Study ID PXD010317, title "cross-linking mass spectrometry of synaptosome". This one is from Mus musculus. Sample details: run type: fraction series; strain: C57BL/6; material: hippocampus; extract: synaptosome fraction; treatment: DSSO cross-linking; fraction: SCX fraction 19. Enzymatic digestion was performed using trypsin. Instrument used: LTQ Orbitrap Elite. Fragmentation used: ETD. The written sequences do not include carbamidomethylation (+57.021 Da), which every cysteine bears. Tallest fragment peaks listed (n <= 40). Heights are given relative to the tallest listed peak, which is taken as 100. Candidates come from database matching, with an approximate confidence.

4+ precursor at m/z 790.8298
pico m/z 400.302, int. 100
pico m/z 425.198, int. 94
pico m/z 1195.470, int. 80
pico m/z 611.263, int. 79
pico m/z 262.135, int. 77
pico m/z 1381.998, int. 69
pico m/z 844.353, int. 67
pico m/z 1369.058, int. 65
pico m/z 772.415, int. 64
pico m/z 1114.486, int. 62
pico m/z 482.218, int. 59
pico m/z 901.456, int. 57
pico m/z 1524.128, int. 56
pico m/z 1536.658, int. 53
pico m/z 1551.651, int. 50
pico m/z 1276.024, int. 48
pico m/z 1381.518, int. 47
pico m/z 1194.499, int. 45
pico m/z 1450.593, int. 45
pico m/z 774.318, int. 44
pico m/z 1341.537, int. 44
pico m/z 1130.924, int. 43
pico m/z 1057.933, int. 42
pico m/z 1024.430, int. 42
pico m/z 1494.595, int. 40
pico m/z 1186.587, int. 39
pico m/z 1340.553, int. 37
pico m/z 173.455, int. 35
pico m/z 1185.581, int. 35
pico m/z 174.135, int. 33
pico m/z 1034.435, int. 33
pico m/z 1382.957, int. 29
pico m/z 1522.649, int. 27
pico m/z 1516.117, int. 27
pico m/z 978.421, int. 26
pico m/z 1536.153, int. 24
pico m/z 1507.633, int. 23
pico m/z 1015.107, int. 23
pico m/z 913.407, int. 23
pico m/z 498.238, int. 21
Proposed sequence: RLLDPCEHQCDPETGECLCYEGYMK
Confidence in the match: confident
Formula: C130H198N36O46S5
Calculated mass: 3159.2864 Da
Precursor mass error: +1.2 ppm
Backbone bonds with an ion: 14 of 24
Neutral mass: 3159.290 Da
Order not shown by the fragments: D4-C6, H8-E13, T14-G15, E16-C17
What each peak is:
m/z 174.135: c1
m/z 262.135: z2
m/z 400.302: c3
m/z 425.198: z3
m/z 482.218: z4
m/z 498.238: y4
m/z 611.263: z5
m/z 772.415: c6
m/z 774.318: z6
m/z 901.456: c7
m/z 913.407: c15++
m/z 1057.933: c17++
m/z 1114.486: c18++
m/z 1130.924: z18++
m/z 1194.499: c19++
m/z 1195.470: z19++
m/z 1276.024: c20++
m/z 1340.553: c21++
m/z 1369.058: c22++
m/z 1381.518: z22++
m/z 1450.593: c23++
m/z 1494.595: z12
m/z 1516.117: c24++